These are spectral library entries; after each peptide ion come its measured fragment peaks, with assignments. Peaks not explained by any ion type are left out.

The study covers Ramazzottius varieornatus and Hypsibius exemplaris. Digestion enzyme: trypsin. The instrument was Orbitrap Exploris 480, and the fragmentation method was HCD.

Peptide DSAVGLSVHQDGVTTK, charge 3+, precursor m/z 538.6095
(171.1127,12%) (int. AV);
(175.0715,49%) (a2);
(185.0557,67%) (b2-H2O);
(203.0669,33%) (b2);
(216.1324,5%) (y4-NH3 2+);
(228.1341,8%) (int. AVG);
(240.1343,14%) (int. SAV-H2O);
(248.1602,24%) (y2);
(256.0927,92%) (b3-H2O);
(258.1439,16%) (int. SAV);
(274.1030,32%) (b3);
(349.2078,15%) (y3);
(443.2259,35%) (y8 2+);
(492.7650,6%) (y9 2+);
(505.2979,15%) (y5);
(536.2739,36%) (y10 2+);
(592.8193,9%) (y11 2+);
(612.3284,11%) (y12-H2O 2+);
(612.8192,10%) (y12-NH3 2+);
(620.3235,11%) (y6);
(621.3293,100%) (y12 2+);
(670.8622,36%) (y13 2+);
(706.3832,14%) (y14 2+);
(731.3674,14%) (y7-NH3);
(748.3922,27%) (y7);
(885.4422,48%) (y8);
(984.5249,7%) (y9);
(1071.5453,21%) (y10)
Posterior probability: 99%